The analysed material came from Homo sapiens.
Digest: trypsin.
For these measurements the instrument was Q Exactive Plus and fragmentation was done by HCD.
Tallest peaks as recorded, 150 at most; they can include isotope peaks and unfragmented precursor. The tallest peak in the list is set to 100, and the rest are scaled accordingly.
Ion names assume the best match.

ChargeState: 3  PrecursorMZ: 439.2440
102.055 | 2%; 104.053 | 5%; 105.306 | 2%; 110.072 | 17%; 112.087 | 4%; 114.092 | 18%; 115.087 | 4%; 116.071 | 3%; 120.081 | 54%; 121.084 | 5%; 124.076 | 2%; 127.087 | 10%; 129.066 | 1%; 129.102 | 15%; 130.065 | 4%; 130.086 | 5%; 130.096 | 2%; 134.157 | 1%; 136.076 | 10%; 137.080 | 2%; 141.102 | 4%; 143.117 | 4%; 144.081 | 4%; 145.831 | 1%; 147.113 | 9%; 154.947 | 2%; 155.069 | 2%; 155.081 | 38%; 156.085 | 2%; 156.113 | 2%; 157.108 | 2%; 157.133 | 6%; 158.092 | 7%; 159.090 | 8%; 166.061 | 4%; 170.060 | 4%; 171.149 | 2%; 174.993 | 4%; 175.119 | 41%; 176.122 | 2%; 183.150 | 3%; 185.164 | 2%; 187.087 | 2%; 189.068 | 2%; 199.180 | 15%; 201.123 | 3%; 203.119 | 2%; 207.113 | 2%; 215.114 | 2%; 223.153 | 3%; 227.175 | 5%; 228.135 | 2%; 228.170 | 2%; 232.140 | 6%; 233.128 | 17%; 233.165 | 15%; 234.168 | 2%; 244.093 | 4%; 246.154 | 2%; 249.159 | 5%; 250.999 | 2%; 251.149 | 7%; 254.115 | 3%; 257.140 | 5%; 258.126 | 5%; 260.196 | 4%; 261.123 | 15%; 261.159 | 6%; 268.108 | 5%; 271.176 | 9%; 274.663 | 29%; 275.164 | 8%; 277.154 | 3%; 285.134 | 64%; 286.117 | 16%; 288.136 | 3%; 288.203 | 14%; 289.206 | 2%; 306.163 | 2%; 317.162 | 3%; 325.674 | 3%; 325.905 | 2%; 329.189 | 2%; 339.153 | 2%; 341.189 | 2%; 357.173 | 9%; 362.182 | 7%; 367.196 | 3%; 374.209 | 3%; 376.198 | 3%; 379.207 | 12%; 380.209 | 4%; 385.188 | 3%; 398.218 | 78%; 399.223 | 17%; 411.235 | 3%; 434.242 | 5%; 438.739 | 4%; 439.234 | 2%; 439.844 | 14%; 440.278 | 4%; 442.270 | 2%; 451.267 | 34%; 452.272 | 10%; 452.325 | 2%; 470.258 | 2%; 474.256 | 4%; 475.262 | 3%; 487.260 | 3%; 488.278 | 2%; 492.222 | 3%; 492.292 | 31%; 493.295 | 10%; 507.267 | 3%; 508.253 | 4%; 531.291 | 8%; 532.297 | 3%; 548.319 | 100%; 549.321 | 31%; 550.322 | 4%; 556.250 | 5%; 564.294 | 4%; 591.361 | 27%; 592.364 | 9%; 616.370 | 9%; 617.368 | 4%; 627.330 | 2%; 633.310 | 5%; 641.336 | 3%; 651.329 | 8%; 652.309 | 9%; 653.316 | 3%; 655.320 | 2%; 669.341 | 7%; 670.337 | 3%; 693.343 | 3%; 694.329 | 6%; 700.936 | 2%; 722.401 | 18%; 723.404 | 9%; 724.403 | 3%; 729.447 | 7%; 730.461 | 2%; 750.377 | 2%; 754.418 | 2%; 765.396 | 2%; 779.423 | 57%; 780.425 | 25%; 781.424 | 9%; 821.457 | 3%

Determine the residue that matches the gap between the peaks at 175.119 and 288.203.
Observed difference: 113.084. Matching residue: leucine or isoleucine (L/I). Residue mass: 113.084.

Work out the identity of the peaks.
[(110.072, "H immonium"), (112.087, "R-NH3 immonium"), (120.081, "F immonium"), (121.084, "F immonium isotope"), (136.076, "Y immonium"), (137.080, "Y immonium isotope"), (157.108, "y1-H2O"), (158.092, "y1-NH3"), (175.119, "y1"), (176.122, "y1 isotope"), (223.153, "int. HI-CO"), (233.128, "int. PY-CO"), (249.159, "int. YI-CO"), (251.149, "int. HI"), (257.140, "a2"), (261.123, "int. PY"), (271.176, "y2-NH3"), (274.663, "y4^2"), (275.164, "y4^2 isotope"), (277.154, "int. YI"), (285.134, "b2"), (288.203, "y2"), (289.206, "y2 isotope"), (374.209, "int. PYI"), (398.218, "b3"), (399.223, "b3 isotope"), (434.242, "y3-NH3"), (451.267, "y3"), (452.272, "y3 isotope"), (531.291, "y4-NH3"), (532.297, "y4-NH3 isotope"), (548.319, "y4"), (549.321, "y4 isotope"), (550.322, "y4 2nd isotope"), (564.294, "b5-H2O"), (641.336, "a6"), (651.329, "b6-H2O"), (669.341, "b6"), (821.457, "y7")]

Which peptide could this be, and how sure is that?
FHIPSSVPYIR
Estimated confidence: firm